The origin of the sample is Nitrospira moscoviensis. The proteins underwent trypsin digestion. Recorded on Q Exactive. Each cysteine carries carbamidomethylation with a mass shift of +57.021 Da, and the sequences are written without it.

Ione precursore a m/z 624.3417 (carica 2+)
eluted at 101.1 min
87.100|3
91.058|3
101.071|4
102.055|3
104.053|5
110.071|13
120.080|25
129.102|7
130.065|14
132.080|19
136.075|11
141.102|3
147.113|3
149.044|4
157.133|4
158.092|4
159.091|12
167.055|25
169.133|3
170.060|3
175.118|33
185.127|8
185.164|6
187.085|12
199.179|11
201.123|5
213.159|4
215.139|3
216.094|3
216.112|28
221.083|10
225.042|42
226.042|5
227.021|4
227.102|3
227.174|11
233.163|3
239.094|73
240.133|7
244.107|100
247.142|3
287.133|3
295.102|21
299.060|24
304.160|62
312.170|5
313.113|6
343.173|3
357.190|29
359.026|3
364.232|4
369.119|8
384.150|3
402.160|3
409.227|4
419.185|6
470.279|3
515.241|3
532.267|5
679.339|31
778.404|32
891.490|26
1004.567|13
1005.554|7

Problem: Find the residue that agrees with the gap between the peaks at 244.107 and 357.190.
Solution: Gap 113.083: leucine or isoleucine (L/I), residue mass 113.084.

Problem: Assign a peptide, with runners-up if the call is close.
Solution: GWLLVFLDER
Probability correct: 0.99

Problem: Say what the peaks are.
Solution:
175.118: y1
304.160: y2
419.185: y3
532.267: y4
679.339: y5
778.404: y6
891.490: y7
1004.567: y8
244.107: b2
357.190: b3
470.279: b4
158.092: y1-NH3
287.133: y2-NH3
402.160: y3-NH3
515.241: y4-NH3
216.112: a2
185.164: internal-LV-CO
199.179: internal-LL-CO
213.159: internal-LV
227.174: internal-LL
247.142: internal-VF
102.055: imm. E
120.080: imm. F
159.091: imm. W